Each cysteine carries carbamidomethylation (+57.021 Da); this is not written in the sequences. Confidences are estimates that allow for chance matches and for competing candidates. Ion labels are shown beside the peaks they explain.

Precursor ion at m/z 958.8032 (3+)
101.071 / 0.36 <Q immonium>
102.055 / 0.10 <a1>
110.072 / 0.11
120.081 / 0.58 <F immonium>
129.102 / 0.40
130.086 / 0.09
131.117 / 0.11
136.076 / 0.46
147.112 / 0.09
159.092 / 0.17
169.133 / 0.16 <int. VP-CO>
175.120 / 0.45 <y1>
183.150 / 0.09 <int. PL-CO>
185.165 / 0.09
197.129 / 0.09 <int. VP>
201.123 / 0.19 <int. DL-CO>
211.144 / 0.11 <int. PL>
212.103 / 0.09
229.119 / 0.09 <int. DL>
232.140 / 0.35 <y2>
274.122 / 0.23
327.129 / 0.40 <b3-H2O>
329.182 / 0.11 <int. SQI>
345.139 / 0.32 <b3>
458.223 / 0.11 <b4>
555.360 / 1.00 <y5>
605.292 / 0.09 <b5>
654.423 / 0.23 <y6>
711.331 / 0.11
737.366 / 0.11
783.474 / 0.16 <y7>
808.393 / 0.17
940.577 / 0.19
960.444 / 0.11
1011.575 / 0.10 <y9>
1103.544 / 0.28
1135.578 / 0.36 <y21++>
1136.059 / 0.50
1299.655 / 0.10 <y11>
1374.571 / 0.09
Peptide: ESQIFPPTTGGAELM[+15.9949]CQDLEVPLLGR - 90%
PTMs: oxidation on M15; Source protein: Cytosolic Fe-S cluster assembly factor NUBP1 (NUBP1, P53384); Organism: Homo sapiens; Order not fixed by the main ion series: E1-Q3, P6-M15, C16-Q17, D18-L19, P22-L24

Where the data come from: The sample analysed here came from Homo sapiens. Proteins were cut into peptides with trypsin. Fragmentation = HCD.